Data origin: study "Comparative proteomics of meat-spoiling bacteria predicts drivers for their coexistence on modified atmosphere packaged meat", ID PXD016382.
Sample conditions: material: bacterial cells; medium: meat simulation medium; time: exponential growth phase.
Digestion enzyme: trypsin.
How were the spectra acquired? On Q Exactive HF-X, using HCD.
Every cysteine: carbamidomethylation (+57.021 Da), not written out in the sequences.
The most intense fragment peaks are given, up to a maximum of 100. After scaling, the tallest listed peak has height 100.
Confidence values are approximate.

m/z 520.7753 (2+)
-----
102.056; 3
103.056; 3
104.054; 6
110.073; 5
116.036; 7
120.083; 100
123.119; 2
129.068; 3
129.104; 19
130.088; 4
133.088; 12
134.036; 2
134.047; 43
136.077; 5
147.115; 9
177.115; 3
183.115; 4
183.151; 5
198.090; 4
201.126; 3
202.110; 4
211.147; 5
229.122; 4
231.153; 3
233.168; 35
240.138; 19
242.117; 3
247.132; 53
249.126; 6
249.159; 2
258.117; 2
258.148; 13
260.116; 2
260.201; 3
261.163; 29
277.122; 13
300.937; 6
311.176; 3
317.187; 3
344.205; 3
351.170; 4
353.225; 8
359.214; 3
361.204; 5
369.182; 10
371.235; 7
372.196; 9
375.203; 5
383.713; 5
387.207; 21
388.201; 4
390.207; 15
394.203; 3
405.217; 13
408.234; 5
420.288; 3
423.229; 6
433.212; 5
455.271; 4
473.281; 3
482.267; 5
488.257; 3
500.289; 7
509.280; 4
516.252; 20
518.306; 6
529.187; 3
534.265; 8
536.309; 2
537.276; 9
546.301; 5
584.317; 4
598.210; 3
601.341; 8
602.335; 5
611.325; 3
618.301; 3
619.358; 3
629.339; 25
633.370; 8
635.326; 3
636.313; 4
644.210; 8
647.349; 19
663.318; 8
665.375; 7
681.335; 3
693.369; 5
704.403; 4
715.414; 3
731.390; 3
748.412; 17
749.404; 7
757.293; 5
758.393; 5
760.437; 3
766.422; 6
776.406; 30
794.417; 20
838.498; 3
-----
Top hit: EKEFLFLD, very strong
PTMs: none | Formula: C50H73N9O15 | Matched intensity: 62% | Bond coverage: 5 of 7 | Neutral mass: 1039.536 Da | Residues whose order the peaks leave open: E1-K2, E3-F4
Explained peaks: 102.056 is a1 | 116.036 is y1-H2O | 120.083 is immonium F | 134.047 is y1 | 229.122 is y2-H2O | 233.168 is internal FL-CO | 240.138 is b2-H2O | 247.132 is y2 | 249.126 is internal EF-CO | 258.148 is b2 | 261.163 is internal FL | 277.122 is internal EF | 369.182 is b3-H2O | 372.196 is internal EFL-H2O | 387.207 is internal KEF-H2O | 390.207 is internal EFL | 394.203 is y3 | 405.217 is internal KEF | 408.234 is internal FLF | 516.252 is b4-H2O | 518.306 is internal KEFL | 534.265 is b4 | 537.276 is internal EFLF | 619.358 is a5 | 629.339 is b5-H2O | 647.349 is b5 | 766.422 is a6 | 776.406 is b6-H2O | 794.417 is b6